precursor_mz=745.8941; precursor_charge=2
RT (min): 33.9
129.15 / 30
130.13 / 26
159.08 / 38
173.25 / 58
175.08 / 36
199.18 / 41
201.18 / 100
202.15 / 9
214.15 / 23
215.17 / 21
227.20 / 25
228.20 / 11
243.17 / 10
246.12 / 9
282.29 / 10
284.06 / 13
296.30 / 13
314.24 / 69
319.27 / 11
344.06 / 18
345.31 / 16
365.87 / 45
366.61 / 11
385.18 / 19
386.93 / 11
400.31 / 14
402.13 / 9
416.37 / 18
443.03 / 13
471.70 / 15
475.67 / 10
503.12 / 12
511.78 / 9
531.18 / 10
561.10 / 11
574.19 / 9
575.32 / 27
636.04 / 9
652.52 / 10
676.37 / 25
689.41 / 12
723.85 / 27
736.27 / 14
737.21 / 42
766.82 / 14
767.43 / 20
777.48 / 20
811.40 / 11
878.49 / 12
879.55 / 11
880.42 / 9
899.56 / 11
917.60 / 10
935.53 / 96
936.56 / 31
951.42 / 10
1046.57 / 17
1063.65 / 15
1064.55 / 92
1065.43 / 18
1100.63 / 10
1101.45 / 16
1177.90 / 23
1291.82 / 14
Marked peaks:
* 173.25 = a2
* 175.08 = y1
* 201.18 = b2
* 296.30 = b3-H2O
* 314.24 = b3
* 575.32 = y6
* 676.37 = y7
* 737.21 = precursor-H2O²⁺
* 777.48 = y8
* 878.49 = y9
* 935.53 = y10
* 936.56 = y10 isotope
* 1046.57 = y11-H2O
* 1064.55 = y11
* 1065.43 = y11 isotope
Ranked matches:
1. TVLIEGTTTGGQASR | secure, 99%
Elemental formula: C61H107N19O24; Bond coverage: 9 of 14

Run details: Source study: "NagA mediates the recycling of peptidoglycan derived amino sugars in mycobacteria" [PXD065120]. Sample origin: Mycolicibacterium smegmatis. The sample: material: whole cells; medium: Middlebrook 7H9; time: mid-exponential phase (OD600 0.8); genotype: wild type. Digestion of the proteins employed trypsin. Instrument used: Orbitrap Fusion. Fragment m/z values are accurate only to about 0.5.